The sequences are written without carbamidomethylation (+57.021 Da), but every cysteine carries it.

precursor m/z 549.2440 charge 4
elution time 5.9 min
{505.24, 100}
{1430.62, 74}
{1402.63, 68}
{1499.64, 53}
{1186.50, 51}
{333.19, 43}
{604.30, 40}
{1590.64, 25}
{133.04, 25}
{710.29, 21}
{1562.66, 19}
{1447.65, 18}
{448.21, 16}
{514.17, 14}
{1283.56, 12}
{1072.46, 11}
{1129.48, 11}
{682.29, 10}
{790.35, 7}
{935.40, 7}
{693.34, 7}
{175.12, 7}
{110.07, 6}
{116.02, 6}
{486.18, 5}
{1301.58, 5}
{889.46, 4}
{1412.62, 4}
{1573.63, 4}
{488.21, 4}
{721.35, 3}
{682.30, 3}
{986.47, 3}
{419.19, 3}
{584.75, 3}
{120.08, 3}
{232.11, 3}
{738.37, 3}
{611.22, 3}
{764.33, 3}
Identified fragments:
110.07 → imm H
120.08 → imm F
133.04 → imm C(cam)
175.12 → y1
333.19 → y3
448.21 → y4
486.18 → a4
488.21 → y5-NH3
505.24 → y5
514.17 → b4
584.75 → b11-H2O(2+)
604.30 → y6
611.22 → b5
682.29 → a6
710.29 → b6
764.33 → y7
935.40 → b8
1072.46 → b9
1129.48 → b10
1186.50 → b11
1283.56 → b12
1402.63 → a13
1412.62 → b13-H2O
1430.62 → b13
1562.66 → a14
1573.63 → b14-NH3
1590.64 → b14
Leading candidate: TCDHPVPQHGGPFCVGDGTR, 99%
Elemental formula: C91H136N30O30S2
Calculated monoisotopic mass: 2192.9480 Da
Mass error: -0.5 ppm
Bond coverage: 14 of 19
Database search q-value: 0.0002
Observed mass: 2192.947 Da
Order not fixed by the main ion series: T1-H4, P7-Q8, G18-T19

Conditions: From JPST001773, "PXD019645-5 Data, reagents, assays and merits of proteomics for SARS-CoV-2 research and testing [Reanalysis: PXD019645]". For digestion, trypsin was used. Spectra from Orbitrap Fusion Lumos.